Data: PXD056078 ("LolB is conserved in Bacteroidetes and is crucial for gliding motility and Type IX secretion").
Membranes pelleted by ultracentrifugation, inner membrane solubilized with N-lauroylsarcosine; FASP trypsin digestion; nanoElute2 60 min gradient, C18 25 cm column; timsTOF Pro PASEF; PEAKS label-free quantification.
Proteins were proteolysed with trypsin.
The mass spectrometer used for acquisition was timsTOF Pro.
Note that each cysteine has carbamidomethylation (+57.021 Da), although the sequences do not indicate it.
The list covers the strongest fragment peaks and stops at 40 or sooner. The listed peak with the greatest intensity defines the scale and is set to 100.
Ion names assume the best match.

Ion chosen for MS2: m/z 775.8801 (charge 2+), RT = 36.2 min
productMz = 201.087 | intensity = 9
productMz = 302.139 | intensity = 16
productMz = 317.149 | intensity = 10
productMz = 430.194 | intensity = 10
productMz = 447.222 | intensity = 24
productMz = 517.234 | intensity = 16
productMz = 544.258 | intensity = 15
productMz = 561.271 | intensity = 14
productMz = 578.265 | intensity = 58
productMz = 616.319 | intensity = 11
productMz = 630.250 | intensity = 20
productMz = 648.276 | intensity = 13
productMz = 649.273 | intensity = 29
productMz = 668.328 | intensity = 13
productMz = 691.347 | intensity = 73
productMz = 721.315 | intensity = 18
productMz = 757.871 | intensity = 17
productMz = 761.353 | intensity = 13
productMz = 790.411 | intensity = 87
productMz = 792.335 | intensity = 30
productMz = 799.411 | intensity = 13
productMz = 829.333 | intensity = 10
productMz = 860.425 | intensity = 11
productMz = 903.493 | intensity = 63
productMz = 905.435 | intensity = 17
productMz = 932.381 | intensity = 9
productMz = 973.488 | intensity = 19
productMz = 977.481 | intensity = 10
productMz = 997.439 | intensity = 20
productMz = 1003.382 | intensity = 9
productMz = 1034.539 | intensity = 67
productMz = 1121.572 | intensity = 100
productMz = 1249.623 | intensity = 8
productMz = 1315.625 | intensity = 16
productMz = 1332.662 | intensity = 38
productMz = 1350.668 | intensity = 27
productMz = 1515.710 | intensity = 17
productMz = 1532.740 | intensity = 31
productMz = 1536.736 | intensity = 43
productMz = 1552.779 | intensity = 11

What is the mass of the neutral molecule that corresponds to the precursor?
Neutral mass: 1549.746 Da; formula: (m/z − 1.00728) × 2.

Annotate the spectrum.
* 201.087 = b2
* 302.139 = b3
* 317.149 = int(TQS)
* 430.194 = b4
* 447.222 = y4
* 517.234 = b5
* 578.265 = y5
* 616.319 = y11-H2O++
* 630.250 = b6-H2O
* 648.276 = b6
* 691.347 = y6
* 761.353 = b7
* 790.411 = y7
* 860.425 = b8
* 903.493 = y8
* 973.488 = b9
* 1034.539 = y9
* 1121.572 = y10
* 1249.623 = y11
* 1332.662 = y12-H2O
* 1350.668 = y12

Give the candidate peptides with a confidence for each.
AETQSMIVLMNGEK [secure, 99%]